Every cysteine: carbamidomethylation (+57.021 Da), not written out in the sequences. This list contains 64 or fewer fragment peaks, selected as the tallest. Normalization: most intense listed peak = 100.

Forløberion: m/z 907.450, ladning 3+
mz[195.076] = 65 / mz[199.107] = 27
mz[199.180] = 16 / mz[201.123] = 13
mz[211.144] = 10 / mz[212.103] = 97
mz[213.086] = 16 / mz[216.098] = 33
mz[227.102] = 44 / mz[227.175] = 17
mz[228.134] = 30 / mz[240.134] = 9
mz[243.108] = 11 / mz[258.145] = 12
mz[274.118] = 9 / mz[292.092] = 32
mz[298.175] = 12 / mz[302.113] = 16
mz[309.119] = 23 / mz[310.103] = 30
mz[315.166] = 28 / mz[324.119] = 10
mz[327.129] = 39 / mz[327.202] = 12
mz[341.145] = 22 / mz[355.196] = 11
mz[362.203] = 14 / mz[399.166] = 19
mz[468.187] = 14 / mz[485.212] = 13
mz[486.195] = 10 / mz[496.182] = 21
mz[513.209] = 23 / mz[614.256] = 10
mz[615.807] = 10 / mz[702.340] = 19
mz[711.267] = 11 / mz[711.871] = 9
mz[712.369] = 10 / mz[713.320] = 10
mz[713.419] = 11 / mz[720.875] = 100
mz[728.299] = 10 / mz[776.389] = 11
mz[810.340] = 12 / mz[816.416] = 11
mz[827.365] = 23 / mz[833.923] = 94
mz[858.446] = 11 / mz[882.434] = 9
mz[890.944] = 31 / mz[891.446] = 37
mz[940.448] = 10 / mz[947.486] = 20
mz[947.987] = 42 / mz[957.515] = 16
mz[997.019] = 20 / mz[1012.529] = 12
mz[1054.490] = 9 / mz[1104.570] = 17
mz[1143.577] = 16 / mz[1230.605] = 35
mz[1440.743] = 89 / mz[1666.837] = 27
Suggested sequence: NPDWSQVLNPEPISGEVRPNESQK
Assignment confidence: 99%
Alternative assignments: none found
Modifications: none
Monoisotopic mass: 2719.3202 Da
Intensity explained: 91%
Bond coverage: 14 of 23
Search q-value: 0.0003
Order not fixed by the main ion series: N1-P2, S5-Q6, P10-E11, P12-I13, G15-E16, P19-E21, S22-K24
Explained peaks: 362.20 (y3); 702.34 (y6); 858.45 (y7); 957.52 (y8); 1143.58 (y10); 1230.61 (y11); 615.81 (y11++); 1440.74 (y13); 720.88 (y13++); 1666.84 (y15); 833.92 (y15++); 890.94 (y16++); 947.49 (y17++); 997.02 (y18++); 1104.57 (y20++); 212.10 (b2); 327.13 (b3); 513.21 (b4); 728.30 (b6); 827.37 (b7); 940.45 (b8); 1054.49 (b9); 258.15 (y2-NH3); 711.87 (y13-H2O++); 776.39 (y14-H2O++); 882.43 (y16-NH3++); 195.08 (b2-NH3); 309.12 (b3-H2O); 310.10 (b3-NH3); 496.18 (b4-NH3); 711.27 (b6-NH3); 810.34 (b7-NH3); 485.21 (a4); 199.11 (int. PE-CO); 201.12 (int. IS); 211.14 (int. PI); 213.09 (int. PD); 216.10 (int. SQ); 227.10 (int. PE); 228.13 (int. QV); 274.12 (int. WS); 298.18 (int. PIS); 302.11 (int. DW); 315.17 (int. SQV); 327.20 (int. VLN); 341.15 (int. NPE); 355.20 (int. PISG); 399.17 (int. PDW); 486.20 (int. PDWS); 614.26 (int. PDWSQ); 713.32 (int. PDWSQV); 712.37 (y13-H2O++ iso1); 891.45 (y16++ iso1); 947.99 (y17++ iso1)

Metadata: enzyme=trypsin. Peptides were fragmented with HCD and the spectra were recorded on Q Exactive.